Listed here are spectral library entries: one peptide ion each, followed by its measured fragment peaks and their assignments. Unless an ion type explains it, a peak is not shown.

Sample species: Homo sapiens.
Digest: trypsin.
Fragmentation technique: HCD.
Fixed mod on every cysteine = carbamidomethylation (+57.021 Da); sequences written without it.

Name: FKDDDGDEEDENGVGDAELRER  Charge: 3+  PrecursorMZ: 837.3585
{102.056, 14} = imm E
{112.087, 11} = imm R-NH3
{120.081, 100} = imm F
{175.119, 77} = y1
{244.129, 11} = internal KD
{245.077, 15} = internal DE
{259.144, 16} = b2-NH3
{272.123, 20} = internal VGD
{276.170, 46} = b2
{287.177, 20} = y4^2
{304.162, 15} = y2
{359.157, 13} = internal KDD
{387.217, 53} = y6^2
{391.199, 23} = b3
{506.228, 13} = b4
{551.283, 11} = y10^2
{556.321, 10} = y4-NH3
{573.351, 18} = y4
{608.310, 33} = y11^2
{621.253, 16} = b5
{663.828, 20} = y12-H2O^2
{664.323, 20} = y12-NH3^2
{672.830, 93} = y12^2
{721.338, 14} = y13-H2O^2
{730.350, 25} = y13^2
{773.427, 61} = y6
{788.335, 27} = y21^3
{794.865, 22} = y14^2
{850.385, 22} = y15-H2O^2
{859.389, 53} = y15^2
{928.452, 47} = y8-NH3
{945.409, 100} = y17^2
{994.412, 11} = y18-NH3^2
{1002.927, 43} = y18^2
{1051.937, 13} = y19-NH3^2
{1060.438, 31} = y19^2
{1060.939, 46} = y19^2 13C
{1084.546, 11} = y10-NH3
{1108.946, 16} = y20-H2O^2
{1109.430, 22} = y20-NH3^2
{1117.951, 80} = y20^2
Probability: 0.99

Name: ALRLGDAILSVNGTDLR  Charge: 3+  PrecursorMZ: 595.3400
{143.118, 8} = internal LG-CO
{157.133, 9} = a2
{158.092, 6} = y1-NH3
{159.113, 26} = internal SV-CO
{169.097, 5} = internal SV-H2O
{171.112, 6} = internal LG
{172.071, 6} = internal NG
{173.128, 13} = internal LS-CO
{175.119, 26} = y1
{183.112, 10} = internal LS-H2O
{185.127, 15} = b2
{187.108, 11} = internal SV
{199.180, 11} = internal IL-CO
{201.123, 18} = internal LS
{219.149, 5} = b4-NH3^2
{227.175, 6} = internal IL
{229.118, 5} = internal DL
{286.139, 5} = internal LGD
{288.202, 76} = y2
{349.203, 5} = b7^2
{403.229, 7} = y3
{561.298, 33} = y5
{626.361, 49} = b6
{658.314, 20} = y6-NH3
{675.340, 97} = y6
{697.398, 100} = b7
{757.383, 6} = y7-NH3
{774.410, 27} = y7
{782.486, 33} = a8
{810.481, 98} = b8
{843.436, 7} = y8-H2O
{844.418, 16} = y8-NH3
{861.440, 68} = y8
{895.573, 12} = a9
{923.565, 15} = b9
{957.499, 6} = y9-NH3
{974.524, 22} = y9
{992.588, 27} = b10-H2O
{1010.597, 13} = b10
Probability: 0.99

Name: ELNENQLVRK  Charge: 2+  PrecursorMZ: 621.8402
{101.071, 10} = imm Q
{102.055, 17} = a1
{129.102, 12} = y1-H2O
{130.086, 7} = y1-NH3
{147.112, 13} = y1
{215.138, 96} = a2
{216.097, 7} = internal NE-CO
{225.123, 25} = b2-H2O
{226.082, 17} = internal NE-H2O
{228.133, 6} = internal LN
{243.108, 10} = internal NQ
{243.133, 19} = b2
{244.092, 27} = internal NE
{303.213, 42} = y2
{339.165, 38} = b3-H2O
{356.190, 9} = internal NQL
{357.175, 10} = b3
{379.235, 6} = y6^2
{402.281, 31} = y3
{434.753, 7} = y7-H2O^2
{443.758, 11} = y7^2
{468.208, 8} = b4-H2O
{485.232, 8} = internal ENQL
{492.265, 12} = y8-NH3^2
{500.779, 40} = y8^2
{515.365, 35} = y4
{557.321, 13} = y9^2
{582.249, 8} = b5-H2O
{612.838, 47} = parent-H2O^2
{626.395, 8} = y5-NH3
{643.422, 32} = y5
{710.309, 9} = b6-H2O
{740.443, 17} = y6-NH3
{757.465, 75} = y6
{868.495, 9} = y7-H2O
{869.482, 11} = y7-NH3
{886.507, 48} = y7
{983.524, 22} = y8-NH3
{1000.550, 100} = y8
{1096.576, 7} = b9
Probability: 0.99

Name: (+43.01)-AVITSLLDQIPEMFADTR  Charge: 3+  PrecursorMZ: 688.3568
{186.123, 4} = a2
{199.107, 5} = internal PE-CO
{201.123, 3} = internal SL
{214.118, 34} = b2
{215.139, 3} = internal IT
{227.102, 10} = internal PE
{229.118, 2} = internal LD
{242.149, 2} = internal QI
{244.092, 8} = internal DQ
{276.166, 26} = y2
{284.160, 4} = internal ITS-H2O
{299.206, 4} = a3
{302.171, 3} = internal ITS
{314.206, 3} = internal VIT
{327.202, 18} = b3
{357.176, 10} = internal LDQ
{358.143, 3} = internal PEM
{391.195, 2} = y3
{410.239, 4} = b4-H2O
{415.255, 3} = internal ITSL
{428.249, 11} = b4
{462.229, 5} = y4
{470.261, 4} = internal LLDQ
{483.720, 26} = y8^2
{497.270, 10} = b5-H2O
{540.264, 2} = y9^2
{609.298, 9} = y5
{610.359, 17} = b6-H2O
{628.366, 5} = b6
{691.271, 4} = internal PEMFAD
{740.339, 16} = y6
{741.452, 5} = b7
{869.379, 7} = y7
{966.433, 100} = y8
{1079.518, 6} = y9
{1097.619, 2} = b10
{1207.575, 3} = y10
{1322.604, 5} = y11
{1435.687, 2} = y12
Probability: 0.99